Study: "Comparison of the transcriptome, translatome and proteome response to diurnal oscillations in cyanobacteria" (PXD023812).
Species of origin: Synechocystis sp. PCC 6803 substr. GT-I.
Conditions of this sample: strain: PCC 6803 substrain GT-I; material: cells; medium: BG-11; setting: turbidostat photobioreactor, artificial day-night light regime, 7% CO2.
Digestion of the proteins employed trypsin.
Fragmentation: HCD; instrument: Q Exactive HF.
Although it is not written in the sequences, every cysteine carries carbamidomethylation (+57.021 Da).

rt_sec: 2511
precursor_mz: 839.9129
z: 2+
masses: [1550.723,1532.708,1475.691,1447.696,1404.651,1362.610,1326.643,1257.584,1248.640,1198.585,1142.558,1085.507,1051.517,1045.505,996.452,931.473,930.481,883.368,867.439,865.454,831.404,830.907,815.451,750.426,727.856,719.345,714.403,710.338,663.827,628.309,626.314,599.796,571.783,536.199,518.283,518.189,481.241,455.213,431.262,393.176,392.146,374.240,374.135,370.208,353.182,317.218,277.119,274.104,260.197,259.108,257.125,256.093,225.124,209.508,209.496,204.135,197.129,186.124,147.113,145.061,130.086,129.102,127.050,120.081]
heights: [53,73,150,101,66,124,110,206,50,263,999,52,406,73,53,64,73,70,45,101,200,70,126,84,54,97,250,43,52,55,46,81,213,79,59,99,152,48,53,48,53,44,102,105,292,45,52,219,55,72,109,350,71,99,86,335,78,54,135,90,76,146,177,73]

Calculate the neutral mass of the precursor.
Taking the proton mass 1.00728 off the m/z and then multiplying by 2 gives 1677.811 Da.

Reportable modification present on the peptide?
Yes: cyclisation to pyroglutamate on the N-terminus.

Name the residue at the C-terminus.
It is lysine (K).

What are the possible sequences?
(pyro)-QIQQFGEDRYGGIGK (0.99)

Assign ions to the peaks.
- Imm-F, 120.08
- y(1)-H2O, 129.10
- y(1)-NH3, 130.09
- y(1), 147.11
- y(2)-H2O, 186.12
- a(2), 197.13
- y(2), 204.14
- b(2), 225.12
- QQ internal, 257.13
- y(3), 317.22
- b(3), 353.18
- IQQ internal, 370.21
- y(4), 374.24
- y(5), 431.26
- b(4), 481.24
- y(11) 2+, 599.80
- b(5), 628.31
- y(12) 2+, 663.83
- y(13)-NH3 2+, 719.35
- y(13) 2+, 727.86
- y(7), 750.43
- precursor-H2O 2+, 830.91
- precursor-NH3 2+, 831.40
- y(8), 865.45
- y(10), 1051.52
- b(9), 1085.51
- y(11), 1198.59
- y(12), 1326.64
- b(12), 1362.61
- a(13), 1447.70
- b(13), 1475.69
- b(14), 1532.71
Apparently also in the isolation window: GSEFDPDDTPVEEIK, charge 2, m/z 839.38; its peaks: b(2) 145.06, y(2) 260.20, b(3) 274.10, y(4) 518.28, b(5) 536.20, y(6) 714.40, y(7) 815.45, y(8) 930.48, y(9) 1045.51, y(10) 1142.56, y(11) 1257.58, y(12) 1404.65